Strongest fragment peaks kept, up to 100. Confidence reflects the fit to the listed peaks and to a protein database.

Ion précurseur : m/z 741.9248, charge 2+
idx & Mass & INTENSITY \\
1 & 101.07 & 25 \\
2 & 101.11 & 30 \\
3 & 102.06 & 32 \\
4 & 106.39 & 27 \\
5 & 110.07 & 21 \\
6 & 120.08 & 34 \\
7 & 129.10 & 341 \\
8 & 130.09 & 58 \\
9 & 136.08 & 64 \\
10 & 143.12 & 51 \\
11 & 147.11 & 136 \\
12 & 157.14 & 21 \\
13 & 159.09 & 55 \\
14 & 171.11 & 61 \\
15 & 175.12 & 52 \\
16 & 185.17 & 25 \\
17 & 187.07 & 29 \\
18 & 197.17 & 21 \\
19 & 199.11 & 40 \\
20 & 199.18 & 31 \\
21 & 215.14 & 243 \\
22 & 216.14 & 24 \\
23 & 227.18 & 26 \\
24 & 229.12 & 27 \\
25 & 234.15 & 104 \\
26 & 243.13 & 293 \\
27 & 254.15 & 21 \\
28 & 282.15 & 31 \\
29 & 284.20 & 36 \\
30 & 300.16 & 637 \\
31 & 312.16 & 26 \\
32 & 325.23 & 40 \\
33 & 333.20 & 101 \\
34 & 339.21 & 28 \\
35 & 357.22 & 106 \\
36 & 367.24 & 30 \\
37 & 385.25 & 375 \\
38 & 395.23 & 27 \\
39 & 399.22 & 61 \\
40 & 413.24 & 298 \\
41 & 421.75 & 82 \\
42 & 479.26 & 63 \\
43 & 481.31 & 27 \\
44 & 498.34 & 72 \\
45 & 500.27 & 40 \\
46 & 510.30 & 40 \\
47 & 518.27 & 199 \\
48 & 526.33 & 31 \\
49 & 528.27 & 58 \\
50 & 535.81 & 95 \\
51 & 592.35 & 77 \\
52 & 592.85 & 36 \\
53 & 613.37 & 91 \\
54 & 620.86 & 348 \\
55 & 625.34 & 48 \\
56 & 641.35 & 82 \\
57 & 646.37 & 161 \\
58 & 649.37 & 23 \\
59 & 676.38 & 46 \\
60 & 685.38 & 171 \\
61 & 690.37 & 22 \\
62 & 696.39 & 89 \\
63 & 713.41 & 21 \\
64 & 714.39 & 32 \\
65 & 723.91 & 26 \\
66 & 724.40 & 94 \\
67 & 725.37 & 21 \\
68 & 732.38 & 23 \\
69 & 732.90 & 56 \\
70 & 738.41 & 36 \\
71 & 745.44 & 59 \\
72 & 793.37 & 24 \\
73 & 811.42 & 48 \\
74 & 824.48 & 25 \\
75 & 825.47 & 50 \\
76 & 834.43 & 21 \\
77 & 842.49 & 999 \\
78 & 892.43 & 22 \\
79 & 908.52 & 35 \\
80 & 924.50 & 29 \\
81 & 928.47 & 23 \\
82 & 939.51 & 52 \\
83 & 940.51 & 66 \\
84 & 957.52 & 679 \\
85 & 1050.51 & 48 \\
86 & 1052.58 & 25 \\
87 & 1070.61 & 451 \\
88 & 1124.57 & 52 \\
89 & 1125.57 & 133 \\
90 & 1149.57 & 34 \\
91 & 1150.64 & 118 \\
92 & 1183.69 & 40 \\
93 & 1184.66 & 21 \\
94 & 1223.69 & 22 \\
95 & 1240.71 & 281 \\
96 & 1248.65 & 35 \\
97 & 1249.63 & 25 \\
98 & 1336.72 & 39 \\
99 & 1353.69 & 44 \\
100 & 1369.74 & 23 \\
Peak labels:
y1 147.11
y2 333.20
y4 518.27
y5 646.37
y6 745.44
y7 842.49
y7++ 421.75
y8 957.52
y8++ 479.26
y9 1070.61
y9++ 535.81
y10 1183.69
y10++ 592.35
y11 1240.71
y11++ 620.86
y12 1369.74
y12++ 685.38
b2 243.13
b3 300.16
b4 413.24
b5 526.33
b6 641.35
b7 738.41
b11 1150.64
b12 1336.72
y1-H2O 129.10
y1-NH3 130.09
y7-NH3 825.47
y8-H2O 939.51
y8-NH3 940.51
y9-H2O 1052.58
y11-NH3 1223.69
y12-H2O++ 676.38
b3-H2O 282.15
b4-H2O 395.23
a2 215.14
a4 385.25
int GL-CO 143.12
int GL 171.11
int EG 187.07
int LI-CO 199.18
int LI 227.18
int ID 229.12
int GLI 284.20
int DPV 312.16
int PVK 325.23
int GLID 399.22
int PVKGQ 510.30
int PVKGQW 696.39
imm. Q 101.07
imm. K 101.11
imm. E 102.06
imm. W 159.09
Likeliest peptide: LEGLIDPVKGQWK (99%)
Modifications: none
Mass error: +7.3 ppm
Bonds covered: 11 of 12
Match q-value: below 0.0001
Measured neutral mass: 1481.835 Da
Order not shown by the fragments: G10-Q11

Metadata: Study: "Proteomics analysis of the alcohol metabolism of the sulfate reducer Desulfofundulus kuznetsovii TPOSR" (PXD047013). Sample source (organism): Desulfofundulus sp. TPOSR. The sample: strain: TPOSR (DSM 110707); genome: GCF_011393055.1; material: cells; treatment: lactate (20 mM) as electron donor; time: mid-exponential phase. The digest was prepared with trypsin. Fragmentation was carried out by HCD, with Orbitrap Exploris 480 as the instrument.